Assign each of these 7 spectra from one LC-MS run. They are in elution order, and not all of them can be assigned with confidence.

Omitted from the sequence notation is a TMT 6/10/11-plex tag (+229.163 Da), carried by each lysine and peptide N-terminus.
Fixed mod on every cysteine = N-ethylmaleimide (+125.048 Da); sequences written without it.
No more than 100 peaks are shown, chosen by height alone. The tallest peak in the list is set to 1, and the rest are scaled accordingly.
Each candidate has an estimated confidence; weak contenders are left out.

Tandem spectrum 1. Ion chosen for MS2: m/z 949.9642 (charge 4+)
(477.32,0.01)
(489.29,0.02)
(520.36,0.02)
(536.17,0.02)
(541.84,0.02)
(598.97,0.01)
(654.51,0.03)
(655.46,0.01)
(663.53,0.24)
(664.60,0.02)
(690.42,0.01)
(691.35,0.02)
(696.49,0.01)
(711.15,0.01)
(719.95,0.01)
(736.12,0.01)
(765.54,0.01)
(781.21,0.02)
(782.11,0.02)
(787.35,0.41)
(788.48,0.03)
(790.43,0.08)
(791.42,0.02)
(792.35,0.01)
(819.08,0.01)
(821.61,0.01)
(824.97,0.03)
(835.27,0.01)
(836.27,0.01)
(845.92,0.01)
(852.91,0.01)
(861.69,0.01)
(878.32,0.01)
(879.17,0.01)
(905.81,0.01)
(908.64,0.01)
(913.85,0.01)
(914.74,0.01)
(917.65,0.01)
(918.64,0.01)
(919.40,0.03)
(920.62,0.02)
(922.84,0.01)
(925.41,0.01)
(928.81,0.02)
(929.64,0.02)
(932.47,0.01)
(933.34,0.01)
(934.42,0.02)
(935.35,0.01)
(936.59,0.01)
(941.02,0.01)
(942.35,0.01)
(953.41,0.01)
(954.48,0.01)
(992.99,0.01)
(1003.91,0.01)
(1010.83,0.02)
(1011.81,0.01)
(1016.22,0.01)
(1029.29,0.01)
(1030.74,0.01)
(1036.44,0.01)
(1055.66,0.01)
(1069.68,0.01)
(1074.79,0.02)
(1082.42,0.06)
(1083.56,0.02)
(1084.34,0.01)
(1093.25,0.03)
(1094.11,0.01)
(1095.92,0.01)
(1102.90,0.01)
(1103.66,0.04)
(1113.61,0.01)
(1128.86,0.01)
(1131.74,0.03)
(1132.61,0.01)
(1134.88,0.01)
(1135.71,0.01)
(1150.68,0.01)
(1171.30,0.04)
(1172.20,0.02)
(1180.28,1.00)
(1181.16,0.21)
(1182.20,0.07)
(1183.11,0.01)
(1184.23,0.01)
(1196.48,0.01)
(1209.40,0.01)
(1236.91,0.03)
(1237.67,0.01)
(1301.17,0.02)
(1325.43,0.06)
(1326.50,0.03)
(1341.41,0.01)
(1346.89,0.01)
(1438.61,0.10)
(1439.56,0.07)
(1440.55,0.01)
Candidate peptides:
1. SGN[+0.9840]SDVYENEIPGGQYTNLHFQAHSMGLGSK 95%
Elemental formula: C159[13C]8H252N42[15N]2O55S
Cleavages seen: 8 of 30
Precursor neutral mass: 3795.828 Da
What each peak is:
928.81: y15 2+
1010.83: y16 2+
1131.74: y19 2+
1180.28: y20 2+
787.35: y20 3+
1236.91: y21 2+
824.97: y21 3+
489.29: b3
790.43: b6
1082.42: b8
1325.43: b10
663.53: b10 2+
1438.61: b11
791.42: b6 M+1
1083.56: b8 M+1
1326.50: b10 M+1
1439.56: b11 M+1

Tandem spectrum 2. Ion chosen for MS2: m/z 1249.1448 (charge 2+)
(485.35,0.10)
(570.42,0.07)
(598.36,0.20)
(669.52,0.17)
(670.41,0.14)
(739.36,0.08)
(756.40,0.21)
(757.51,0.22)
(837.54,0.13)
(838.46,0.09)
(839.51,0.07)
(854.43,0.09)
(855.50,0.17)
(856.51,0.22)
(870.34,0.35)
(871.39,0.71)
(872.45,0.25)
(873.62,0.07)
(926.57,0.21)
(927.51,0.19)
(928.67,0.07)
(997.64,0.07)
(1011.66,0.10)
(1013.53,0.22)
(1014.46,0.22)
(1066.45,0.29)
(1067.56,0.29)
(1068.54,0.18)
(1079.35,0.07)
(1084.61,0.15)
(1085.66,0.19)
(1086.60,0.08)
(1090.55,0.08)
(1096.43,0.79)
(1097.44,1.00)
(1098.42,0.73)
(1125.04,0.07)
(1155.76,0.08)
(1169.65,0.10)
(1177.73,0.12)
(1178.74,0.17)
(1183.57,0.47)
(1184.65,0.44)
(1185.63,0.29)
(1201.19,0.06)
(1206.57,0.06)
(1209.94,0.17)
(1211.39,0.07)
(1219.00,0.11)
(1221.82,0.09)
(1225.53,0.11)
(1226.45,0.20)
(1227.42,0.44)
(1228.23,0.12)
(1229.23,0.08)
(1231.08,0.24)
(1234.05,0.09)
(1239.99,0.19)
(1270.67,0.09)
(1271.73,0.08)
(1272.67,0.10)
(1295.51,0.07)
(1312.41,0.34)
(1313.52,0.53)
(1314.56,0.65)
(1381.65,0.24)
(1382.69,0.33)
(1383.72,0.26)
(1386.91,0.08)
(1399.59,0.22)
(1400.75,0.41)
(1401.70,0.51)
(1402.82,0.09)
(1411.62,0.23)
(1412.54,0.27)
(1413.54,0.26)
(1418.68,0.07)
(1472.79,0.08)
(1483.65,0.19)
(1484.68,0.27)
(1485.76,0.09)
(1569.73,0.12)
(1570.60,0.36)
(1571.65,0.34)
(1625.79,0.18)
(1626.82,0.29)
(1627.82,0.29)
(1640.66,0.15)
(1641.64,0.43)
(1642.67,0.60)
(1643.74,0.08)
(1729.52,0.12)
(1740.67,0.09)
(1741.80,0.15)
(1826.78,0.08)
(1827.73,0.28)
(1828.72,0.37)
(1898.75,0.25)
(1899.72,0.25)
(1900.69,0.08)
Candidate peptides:
1. SPALASVASAVSEPEPQ[+0.9840]CELR at M+1 85%
2. another sequence or form 15%
Elemental formula: C104[13C]4H175N26[15N]O38S
Cleavages seen: 12 of 20
Protein match: Family with sequence similarity 8, member A1 (Fam8a1, Q3URQ4)
Precursor neutral mass: 2496.275 Da (M+1 peak)
What each peak is:
871.39: y6
1097.44: y8
1226.45: y9
1313.52: y10
1412.54: y11
1483.65: y12
1570.60: y13
1641.64: y14
1740.67: y15
1827.73: y16
1898.75: y17
1090.55: y20 2+
598.36: b4
756.40: b6
855.50: b7
926.57: b8
1013.53: b9
1084.61: b10
1183.57: b11
1270.67: b12
1399.59: b13
1625.79: b15
1079.35: y8-H2O
1295.51: y10-H2O
739.36: b6-NH3
1066.45: b10-H2O
1381.65: b13-H2O
570.42: a4
872.45: y6 M+1
1098.42: y8 M+1
1184.65: b11 M+1
1271.73: b12 M+1
1413.54: y11 M+1
1571.65: y13 M+1
1828.72: y16 M+1
1899.72: y17 M+1

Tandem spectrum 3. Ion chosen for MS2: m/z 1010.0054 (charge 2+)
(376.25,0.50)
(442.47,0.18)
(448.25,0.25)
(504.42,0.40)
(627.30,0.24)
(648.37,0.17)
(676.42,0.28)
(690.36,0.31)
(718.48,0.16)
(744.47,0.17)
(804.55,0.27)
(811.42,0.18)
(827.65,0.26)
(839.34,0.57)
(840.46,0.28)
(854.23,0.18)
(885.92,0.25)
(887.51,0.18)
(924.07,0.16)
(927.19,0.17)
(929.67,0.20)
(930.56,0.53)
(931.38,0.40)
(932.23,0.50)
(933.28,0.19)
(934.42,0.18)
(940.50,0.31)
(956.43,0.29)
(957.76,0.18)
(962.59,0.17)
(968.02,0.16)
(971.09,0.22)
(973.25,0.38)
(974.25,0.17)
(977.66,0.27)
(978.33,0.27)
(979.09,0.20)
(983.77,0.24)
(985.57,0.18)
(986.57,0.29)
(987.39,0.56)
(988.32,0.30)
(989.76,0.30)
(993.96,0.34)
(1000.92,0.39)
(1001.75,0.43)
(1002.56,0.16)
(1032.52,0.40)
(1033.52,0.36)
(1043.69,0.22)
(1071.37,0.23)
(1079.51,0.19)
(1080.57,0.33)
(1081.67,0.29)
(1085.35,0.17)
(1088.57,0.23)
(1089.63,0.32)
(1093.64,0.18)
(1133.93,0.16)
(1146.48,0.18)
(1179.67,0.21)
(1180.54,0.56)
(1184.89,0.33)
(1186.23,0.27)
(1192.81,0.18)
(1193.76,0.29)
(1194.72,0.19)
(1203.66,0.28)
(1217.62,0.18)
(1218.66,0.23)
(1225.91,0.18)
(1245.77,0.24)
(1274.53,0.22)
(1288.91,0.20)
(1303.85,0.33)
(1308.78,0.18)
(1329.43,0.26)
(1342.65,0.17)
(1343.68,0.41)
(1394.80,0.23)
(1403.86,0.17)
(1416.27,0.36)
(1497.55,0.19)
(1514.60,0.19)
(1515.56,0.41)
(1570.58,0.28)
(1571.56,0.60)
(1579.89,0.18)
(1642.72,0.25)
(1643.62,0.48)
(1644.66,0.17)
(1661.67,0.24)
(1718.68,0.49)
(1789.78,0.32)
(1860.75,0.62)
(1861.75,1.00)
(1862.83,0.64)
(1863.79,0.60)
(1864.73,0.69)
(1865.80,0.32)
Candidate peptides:
1. AFCYFCNSVQK at M+1 85%
2. another sequence or form 15%
Elemental formula: C87[13C]8H138N18[15N]2O24S2
Cleavages seen: 8 of 10
Protein match: Zinc finger protein 330 (Znf330, Q922H9)
Precursor neutral mass: 2017.996 Da (M+1 peak)
What each peak is:
376.25: y1
504.42: y2
690.36: y4
804.55: y5
1032.52: y6
1179.67: y7
1342.65: y8
1570.58: y9
448.25: b2
676.42: b3
839.34: b4
986.57: b5
1514.60: b9
1642.72: b10
1497.55: b9-NH3
648.37: a3
811.42: a4
1000.92: parent-H2O 2+
840.46: b4 M+1

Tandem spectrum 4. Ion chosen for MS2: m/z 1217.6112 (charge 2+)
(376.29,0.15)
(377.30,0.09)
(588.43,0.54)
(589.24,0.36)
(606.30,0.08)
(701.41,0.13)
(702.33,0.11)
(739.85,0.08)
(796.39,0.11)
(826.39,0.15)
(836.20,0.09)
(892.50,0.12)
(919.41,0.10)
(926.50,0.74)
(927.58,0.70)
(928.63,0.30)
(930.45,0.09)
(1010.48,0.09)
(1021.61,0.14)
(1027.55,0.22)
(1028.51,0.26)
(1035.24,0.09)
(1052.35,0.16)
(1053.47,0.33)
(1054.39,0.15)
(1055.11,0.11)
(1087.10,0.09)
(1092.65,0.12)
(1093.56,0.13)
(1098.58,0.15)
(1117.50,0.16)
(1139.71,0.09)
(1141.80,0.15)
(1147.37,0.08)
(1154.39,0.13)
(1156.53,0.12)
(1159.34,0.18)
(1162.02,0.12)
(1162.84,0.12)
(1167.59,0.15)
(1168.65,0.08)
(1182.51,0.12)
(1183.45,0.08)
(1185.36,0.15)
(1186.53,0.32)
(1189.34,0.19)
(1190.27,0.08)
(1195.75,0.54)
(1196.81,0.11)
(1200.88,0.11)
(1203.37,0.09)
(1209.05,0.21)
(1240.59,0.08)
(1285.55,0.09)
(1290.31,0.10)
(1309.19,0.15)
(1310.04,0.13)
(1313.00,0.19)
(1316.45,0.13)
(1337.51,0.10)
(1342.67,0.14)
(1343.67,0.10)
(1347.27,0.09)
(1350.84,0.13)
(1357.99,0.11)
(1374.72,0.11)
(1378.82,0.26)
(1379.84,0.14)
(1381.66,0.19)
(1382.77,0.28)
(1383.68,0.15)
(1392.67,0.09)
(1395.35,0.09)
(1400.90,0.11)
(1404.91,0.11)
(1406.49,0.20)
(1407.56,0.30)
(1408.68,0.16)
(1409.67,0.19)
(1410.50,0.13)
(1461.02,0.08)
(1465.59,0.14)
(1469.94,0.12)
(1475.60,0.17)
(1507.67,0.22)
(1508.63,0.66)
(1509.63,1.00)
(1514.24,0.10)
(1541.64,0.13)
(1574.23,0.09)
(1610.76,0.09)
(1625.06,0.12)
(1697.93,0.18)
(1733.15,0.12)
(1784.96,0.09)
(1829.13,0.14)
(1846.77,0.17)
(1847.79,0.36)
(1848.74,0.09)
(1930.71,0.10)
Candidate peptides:
1. GSMTMSCPWATPQLPDK at M+1 90%
2. GSMTMSCPWATPQ[+0.9840]LPDK 10%
Either deamidation, or the instrument picked a heavier isotope.
Elemental formula: C101[13C]8H171N23[15N]2O31S3
Cleavages seen: 8 of 16
Protein match: Monofunctional C1-tetrahydrofolate synthase, mitochondrial (Mthfd1l, Q3V3R1)
Precursor neutral mass: 2433.208 Da (M+1 peak)
What each peak is, assuming the first:
376.29: y1
588.43: y3
701.41: y4
926.50: y6
1027.55: y7
1098.58: y8
1381.66: y10
606.30: b4
1052.35: b7
1406.49: b10
1507.67: b11
1010.48: y7-NH3

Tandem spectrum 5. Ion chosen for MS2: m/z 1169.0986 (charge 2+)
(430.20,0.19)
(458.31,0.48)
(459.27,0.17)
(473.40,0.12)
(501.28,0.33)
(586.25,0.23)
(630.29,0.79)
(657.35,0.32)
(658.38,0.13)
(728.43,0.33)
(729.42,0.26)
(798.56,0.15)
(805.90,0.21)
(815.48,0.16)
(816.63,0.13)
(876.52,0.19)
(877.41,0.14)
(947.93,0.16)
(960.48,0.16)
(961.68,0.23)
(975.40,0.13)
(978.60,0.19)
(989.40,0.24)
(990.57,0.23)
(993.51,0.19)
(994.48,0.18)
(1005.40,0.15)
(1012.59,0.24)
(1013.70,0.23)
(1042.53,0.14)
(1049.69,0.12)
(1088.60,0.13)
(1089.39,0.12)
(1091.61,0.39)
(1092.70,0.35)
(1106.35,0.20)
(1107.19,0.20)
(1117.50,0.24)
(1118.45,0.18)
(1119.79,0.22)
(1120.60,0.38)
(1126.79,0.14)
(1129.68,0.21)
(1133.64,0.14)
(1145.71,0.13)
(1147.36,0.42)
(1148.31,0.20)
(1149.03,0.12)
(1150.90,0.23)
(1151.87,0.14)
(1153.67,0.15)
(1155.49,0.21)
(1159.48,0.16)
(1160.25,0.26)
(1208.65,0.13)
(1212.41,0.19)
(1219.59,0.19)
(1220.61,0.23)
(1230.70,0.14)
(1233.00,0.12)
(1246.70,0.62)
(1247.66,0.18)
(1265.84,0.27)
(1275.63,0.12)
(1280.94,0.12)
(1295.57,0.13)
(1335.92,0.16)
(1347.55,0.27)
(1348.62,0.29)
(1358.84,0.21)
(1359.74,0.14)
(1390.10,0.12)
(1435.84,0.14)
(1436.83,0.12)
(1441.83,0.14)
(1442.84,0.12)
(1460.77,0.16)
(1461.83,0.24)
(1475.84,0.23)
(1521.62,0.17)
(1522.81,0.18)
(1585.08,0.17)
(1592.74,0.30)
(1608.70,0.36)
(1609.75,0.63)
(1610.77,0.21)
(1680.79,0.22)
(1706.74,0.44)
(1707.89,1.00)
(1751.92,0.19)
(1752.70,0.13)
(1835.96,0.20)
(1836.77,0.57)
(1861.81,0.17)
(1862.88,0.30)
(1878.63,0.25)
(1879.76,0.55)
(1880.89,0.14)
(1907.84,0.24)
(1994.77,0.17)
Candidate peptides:
1. LDQAASYLQ[+0.9840]QLMDEAPSAR 55%
2. LDQAASYLQQ[+0.9840]LMDEAPSAR 35%
Protein match: Valine--tRNA ligase, mitochondrial (Vars2, Q3U2A8)
Precursor neutral mass: 2336.183 Da
What each peak is, assuming the first:
430.20: y4
501.28: y5
630.29: y6
989.40: y9
1117.50: y10
1246.70: y11
1522.81: y13
1609.75: y14
1680.79: y15
1751.92: y16
1879.76: y17
1994.77: y18
458.31: b2
586.25: b3
657.35: b4
728.43: b5
815.48: b6
978.60: b7
1091.61: b8
1220.61: b9
1348.62: b10
1461.83: b11
1707.89: b13
1836.77: b14
1907.84: b15
1862.88: y17-NH3
960.48: b7-H2O
876.52: y8 or y16 2+
1592.74: b12 or y14-NH3
1160.25: parent-H2O 2+
459.27: b2 M+1
658.38: b4 M+1
1118.45: y10 M+1
1247.66: y11 M+1
1610.77: y14 M+1
1880.89: y17 M+1

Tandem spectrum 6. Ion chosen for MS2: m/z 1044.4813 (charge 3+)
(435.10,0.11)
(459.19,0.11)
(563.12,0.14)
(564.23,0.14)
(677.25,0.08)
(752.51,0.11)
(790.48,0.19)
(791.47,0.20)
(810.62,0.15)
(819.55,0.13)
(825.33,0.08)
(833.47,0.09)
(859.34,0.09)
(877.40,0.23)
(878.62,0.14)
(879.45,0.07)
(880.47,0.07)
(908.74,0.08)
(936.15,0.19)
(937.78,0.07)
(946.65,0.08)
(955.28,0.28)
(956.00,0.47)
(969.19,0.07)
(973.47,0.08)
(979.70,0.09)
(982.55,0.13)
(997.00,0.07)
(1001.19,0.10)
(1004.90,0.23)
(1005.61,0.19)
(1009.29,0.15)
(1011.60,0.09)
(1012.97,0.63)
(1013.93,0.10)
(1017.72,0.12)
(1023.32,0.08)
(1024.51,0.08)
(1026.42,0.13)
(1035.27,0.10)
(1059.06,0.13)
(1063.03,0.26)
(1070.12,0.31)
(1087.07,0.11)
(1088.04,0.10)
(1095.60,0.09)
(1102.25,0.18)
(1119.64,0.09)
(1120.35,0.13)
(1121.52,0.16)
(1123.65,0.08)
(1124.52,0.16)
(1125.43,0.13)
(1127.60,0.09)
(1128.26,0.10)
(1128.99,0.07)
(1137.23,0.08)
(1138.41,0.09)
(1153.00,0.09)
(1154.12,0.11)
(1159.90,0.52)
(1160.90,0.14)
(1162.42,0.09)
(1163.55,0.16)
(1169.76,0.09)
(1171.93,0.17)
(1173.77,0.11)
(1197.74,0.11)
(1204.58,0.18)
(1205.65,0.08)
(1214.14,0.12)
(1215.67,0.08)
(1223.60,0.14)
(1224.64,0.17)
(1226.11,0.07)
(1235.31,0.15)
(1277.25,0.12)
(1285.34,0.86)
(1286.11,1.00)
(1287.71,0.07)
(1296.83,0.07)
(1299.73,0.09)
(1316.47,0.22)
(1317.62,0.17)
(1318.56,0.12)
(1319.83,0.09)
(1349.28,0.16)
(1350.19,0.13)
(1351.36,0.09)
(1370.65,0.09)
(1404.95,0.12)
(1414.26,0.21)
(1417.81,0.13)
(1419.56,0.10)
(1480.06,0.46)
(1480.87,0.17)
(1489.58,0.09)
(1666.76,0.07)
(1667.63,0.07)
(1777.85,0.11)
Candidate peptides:
1. EAQNTCAMLTTFNEVDMSNIQ[+0.9840]EMR 25%
2. EAQN[+0.9840]TCAMLTTFNEVDMSNIQEMR 15%
3. EAQNTCAMLTTFN[+0.9840]EVDMSNIQEMR 15%
4. EAQNTCAMLTTFNEVDMSN[+0.9840]IQEMR 10%
5. another sequence or form 35%
The site of the modification is ambiguous.
Precursor neutral mass: 3130.422 Da
What each peak is, assuming the first:
435.10: y3
677.25: y5
791.47: y6
1009.29: y8
1124.52: y9
1223.60: y10
908.74: y15 2+
1287.71: y21 2+
1316.47: b9
1417.81: b10
833.47: b12 2+
955.28: b14 2+
1004.90: b15 2+
1127.60: b17 2+
1349.28: b21 2+
956.00: y16-H2O 2+
1125.43: y9 M+1
1317.62: b9 M+1

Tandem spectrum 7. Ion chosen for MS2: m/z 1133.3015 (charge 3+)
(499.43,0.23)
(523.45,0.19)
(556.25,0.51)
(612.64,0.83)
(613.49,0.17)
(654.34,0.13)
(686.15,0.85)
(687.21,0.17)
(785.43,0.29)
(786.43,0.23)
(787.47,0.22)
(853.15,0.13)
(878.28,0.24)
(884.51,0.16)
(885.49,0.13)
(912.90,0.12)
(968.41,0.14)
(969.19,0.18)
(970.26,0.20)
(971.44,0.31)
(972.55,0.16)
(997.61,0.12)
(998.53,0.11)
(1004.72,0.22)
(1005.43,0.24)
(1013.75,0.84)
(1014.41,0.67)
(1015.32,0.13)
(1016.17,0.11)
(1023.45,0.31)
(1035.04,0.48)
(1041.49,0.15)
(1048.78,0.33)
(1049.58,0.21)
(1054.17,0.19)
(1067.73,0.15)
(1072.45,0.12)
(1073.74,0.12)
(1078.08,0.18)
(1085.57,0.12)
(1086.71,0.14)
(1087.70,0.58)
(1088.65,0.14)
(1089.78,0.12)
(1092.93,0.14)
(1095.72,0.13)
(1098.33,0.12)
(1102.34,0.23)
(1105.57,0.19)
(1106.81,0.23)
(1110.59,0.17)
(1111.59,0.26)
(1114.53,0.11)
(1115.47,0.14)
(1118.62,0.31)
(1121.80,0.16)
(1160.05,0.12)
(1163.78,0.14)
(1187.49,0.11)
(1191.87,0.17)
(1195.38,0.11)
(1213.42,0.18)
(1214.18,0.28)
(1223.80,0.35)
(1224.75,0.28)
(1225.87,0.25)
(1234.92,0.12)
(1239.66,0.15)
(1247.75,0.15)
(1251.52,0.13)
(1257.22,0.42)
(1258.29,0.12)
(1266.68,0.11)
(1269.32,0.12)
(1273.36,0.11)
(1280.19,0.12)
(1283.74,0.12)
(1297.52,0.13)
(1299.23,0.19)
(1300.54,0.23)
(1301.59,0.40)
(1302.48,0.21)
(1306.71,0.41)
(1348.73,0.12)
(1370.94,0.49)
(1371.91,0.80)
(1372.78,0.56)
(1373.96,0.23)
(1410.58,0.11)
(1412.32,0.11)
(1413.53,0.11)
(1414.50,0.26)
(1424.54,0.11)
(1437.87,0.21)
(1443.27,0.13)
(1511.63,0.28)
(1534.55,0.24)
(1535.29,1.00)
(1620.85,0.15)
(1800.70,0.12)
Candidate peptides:
1. SKLPILIFPEGTCINN[+0.9840]TSVMMFK at M+1 85%
2. another sequence or form 15%
Elemental formula: C147[13C]12H257N30[15N]3O41S3
Cleavages seen: 12 of 22
Protein match: Glycerol-3-phosphate acyltransferase 4 (Gpat4, Q8K2C8)
Precursor neutral mass: 3396.883 Da (M+1 peak)
What each peak is:
523.45: y2
654.34: y3
785.43: y4
971.44: y6
1072.45: y7
1187.49: y8
1301.59: y9
1013.75: y15 2+
1087.70: y16 2+
997.61: b5
499.43: b5 2+
556.25: b6 2+
1223.80: b7
612.64: b7 2+
1370.94: b8
686.15: b8 2+
878.28: b12 2+
1048.78: b14 2+
1105.57: b15 2+
1306.71: b19 2+
1371.91: b20 2+
1437.87: b21 2+
884.51: b4 or y5
1257.22: y19 2+ or b18 2+
972.55: y6 M+1
1224.75: b7 M+1
1302.48: y9 M+1

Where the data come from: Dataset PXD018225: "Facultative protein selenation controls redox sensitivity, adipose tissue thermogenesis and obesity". Sample organism: Mus musculus. Protease used: trypsin. Instrument: LTQ Orbitrap Velos, CID. The fragment scans are low resolution (about ±0.5 m/z).